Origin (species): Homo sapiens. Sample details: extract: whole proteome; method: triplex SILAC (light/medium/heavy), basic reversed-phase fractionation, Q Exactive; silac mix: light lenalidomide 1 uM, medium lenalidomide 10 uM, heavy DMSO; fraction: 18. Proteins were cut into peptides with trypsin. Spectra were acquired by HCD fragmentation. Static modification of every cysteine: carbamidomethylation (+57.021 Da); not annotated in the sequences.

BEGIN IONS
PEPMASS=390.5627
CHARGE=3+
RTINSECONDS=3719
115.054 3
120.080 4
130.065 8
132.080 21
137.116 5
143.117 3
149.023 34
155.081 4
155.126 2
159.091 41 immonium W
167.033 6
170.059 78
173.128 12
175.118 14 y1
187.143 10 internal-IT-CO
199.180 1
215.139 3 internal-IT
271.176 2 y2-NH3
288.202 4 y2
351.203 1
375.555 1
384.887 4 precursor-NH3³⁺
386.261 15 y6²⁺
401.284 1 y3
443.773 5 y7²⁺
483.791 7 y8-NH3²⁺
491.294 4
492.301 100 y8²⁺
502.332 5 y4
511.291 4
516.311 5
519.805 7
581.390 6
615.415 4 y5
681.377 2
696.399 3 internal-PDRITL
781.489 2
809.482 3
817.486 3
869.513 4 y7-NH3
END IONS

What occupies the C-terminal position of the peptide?
That is arginine (R).

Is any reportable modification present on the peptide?
Modifications to report: none.

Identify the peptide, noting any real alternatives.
{"WPDRITLLR": "99%"}

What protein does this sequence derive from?
Serine/threonine-protein phosphatase 6 catalytic subunit (PPP6C, O00743), residues 103 to 111.

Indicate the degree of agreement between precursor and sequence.
The m/z should be 390.5645 in theory, so the error is -4.6 ppm.